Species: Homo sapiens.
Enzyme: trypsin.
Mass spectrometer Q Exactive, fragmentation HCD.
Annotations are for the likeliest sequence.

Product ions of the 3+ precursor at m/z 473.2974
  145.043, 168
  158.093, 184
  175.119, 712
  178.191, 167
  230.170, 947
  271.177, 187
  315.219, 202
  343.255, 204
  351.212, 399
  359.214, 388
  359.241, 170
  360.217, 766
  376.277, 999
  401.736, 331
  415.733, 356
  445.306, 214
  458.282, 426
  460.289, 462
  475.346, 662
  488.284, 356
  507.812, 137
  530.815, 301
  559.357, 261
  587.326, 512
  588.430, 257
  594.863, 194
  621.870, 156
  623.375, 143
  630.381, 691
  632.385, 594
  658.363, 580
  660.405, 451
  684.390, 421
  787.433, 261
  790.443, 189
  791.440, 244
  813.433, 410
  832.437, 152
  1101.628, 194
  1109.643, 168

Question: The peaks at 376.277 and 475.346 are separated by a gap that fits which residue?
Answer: Gap 99.069: valine (V), residue mass 99.068.

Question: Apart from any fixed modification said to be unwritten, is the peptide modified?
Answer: Yes. Reportable: a TMT 6/10/11-plex tag on the N-terminus and a TMT 6/10/11-plex tag on K8.

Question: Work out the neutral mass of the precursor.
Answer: 1416.870 Da, i.e. (m/z − 1.00728) × 3.

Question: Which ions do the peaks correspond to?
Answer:
230.17 → tag ion
343.26 → b1
351.21 → b4++
359.21 → y7+++
359.24 → y4++
376.28 → y1
415.73 → b5++
475.35 → y2
588.43 → y3
684.39 → b4-NH3
813.43 → b5-NH3

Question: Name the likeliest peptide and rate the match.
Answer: (+229.16)-LSRDELVK(+229.16) (prob. 0.99)